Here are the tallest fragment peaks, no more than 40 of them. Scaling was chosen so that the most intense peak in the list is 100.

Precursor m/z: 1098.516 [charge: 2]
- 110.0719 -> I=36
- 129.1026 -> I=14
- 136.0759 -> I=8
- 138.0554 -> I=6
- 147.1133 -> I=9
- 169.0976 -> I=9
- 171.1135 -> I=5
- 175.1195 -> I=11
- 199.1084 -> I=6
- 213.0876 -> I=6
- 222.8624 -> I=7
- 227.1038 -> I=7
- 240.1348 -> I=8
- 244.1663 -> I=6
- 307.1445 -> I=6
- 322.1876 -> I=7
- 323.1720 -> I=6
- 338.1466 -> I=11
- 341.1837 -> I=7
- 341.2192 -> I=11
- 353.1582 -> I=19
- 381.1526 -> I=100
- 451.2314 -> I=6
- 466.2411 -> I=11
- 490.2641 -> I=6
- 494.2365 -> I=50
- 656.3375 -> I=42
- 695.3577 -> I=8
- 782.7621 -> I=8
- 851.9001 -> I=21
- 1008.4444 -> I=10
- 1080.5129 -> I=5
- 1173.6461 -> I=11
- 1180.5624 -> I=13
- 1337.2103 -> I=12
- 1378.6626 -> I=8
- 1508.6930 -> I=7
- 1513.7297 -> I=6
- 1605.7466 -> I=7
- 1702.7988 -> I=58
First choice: (carb)-EAHLPPGAMAAVGLSWEEC(cam)K
Certainty: 90%
Formula: C95H146N26O30S2 | Theoretical neutral mass: 2195.0140 Da | Backbone bonds with an ion: 7 of 19 | Taxon: Homo sapiens | Neutral mass: 2195.017 Da | Stretches of unproven order: E1-H3, G7-V12, G13-E18
Peak labels: y1 (147.1133) | y2 (307.1445) | y8 (1008.4444) | y14 (1508.6930) | y15 (1605.7466) | y16 (1702.7988) | y16++ (851.9001) | b3 (381.1526) | b4 (494.2365) | y1-H2O (129.1026) | a3 (353.1582) | a4 (466.2411) | AV internal (171.1135) | AHL internal (322.1876) | PPGA internal (323.1720) | AVGL internal (341.2192) | H immonium (110.0719)

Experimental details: Sample origin: Homo sapiens. Conditions of this sample: material: bladder tissue; method: LC-MS/MS, Q Exactive HF. For digestion, trypsin was used. Fragmentation by HCD.